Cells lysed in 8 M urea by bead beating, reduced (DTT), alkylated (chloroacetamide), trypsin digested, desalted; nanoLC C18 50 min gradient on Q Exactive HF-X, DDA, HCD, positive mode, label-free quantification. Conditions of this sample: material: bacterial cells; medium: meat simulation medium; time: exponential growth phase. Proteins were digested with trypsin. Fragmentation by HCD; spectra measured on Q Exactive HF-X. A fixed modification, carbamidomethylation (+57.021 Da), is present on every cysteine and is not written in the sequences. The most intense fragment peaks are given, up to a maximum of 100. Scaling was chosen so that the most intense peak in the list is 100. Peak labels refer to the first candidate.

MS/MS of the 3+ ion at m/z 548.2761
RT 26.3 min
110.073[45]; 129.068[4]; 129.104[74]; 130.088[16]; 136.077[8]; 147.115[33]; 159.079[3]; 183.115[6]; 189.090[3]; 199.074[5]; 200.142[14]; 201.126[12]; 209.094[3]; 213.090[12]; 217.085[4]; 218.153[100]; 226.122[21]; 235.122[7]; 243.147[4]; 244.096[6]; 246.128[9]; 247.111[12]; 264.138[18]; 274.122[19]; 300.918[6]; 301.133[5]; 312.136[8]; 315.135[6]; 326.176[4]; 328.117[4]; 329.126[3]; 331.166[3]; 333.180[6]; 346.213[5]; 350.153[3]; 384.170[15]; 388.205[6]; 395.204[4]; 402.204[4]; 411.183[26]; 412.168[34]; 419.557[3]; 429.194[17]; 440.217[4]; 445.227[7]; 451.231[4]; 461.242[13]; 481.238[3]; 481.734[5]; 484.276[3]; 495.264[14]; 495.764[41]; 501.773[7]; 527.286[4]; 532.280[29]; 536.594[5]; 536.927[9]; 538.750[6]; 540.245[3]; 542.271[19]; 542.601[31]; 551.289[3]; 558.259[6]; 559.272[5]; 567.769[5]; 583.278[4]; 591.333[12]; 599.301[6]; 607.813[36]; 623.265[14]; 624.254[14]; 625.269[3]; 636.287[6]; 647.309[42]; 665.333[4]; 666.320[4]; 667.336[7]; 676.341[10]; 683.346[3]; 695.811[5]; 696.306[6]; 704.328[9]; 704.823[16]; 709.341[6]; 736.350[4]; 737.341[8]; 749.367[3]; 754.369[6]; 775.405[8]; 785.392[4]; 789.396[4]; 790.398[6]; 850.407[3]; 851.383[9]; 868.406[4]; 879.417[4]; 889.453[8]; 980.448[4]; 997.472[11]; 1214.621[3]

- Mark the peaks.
  y1 at 147.115, y2 at 218.153, y3 at 333.180, y5 at 461.242, y6 at 532.280, y7 at 647.309, y8 at 775.405, y8^2 at 388.205, y9 at 889.453, y9^2 at 445.227, y10^2 at 501.773, y12 at 1214.621, y12^2 at 607.813, y13^2 at 676.341, y13^3 at 451.231, b3 at 429.194, b6 at 754.369, b7 at 868.406, y1-H2O at 129.104, y1-NH3 at 130.088, y2-H2O at 200.142, y2-NH3 at 201.126, y12-NH3^2 at 599.301, y13-H2O^2 at 667.336, y14-NH3^2 at 749.367, b2-H2O at 274.122, b3-H2O at 411.183, b3-NH3 at 412.168, b5-H2O at 623.265, b5-NH3 at 624.254, b5-H2O^2 at 312.136, b6-H2O at 736.350, b6-NH3 at 737.341, b7-NH3 at 851.383, b10-NH3^2 at 583.278, b13-H2O^2 at 704.328, b13-NH3^2 at 704.823, a2 at 264.138, p-H2O^3 at 542.271, p-NH3^3 at 542.601, int(AG) at 129.068, int(PD) at 213.090, int(HP) at 235.122, int(NK) at 243.147, int(DAG) at 244.096, int(YH) at 301.133, int(DAGA) at 315.135, int(PDI) at 326.176, int(HPD) at 350.153, int(PDIN) at 440.217, int(PDINKD) at 683.346, H immonium at 110.073, Y immonium at 136.077

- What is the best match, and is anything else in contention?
  QYHPDINKDAGADAK
Confidence in the match: 99%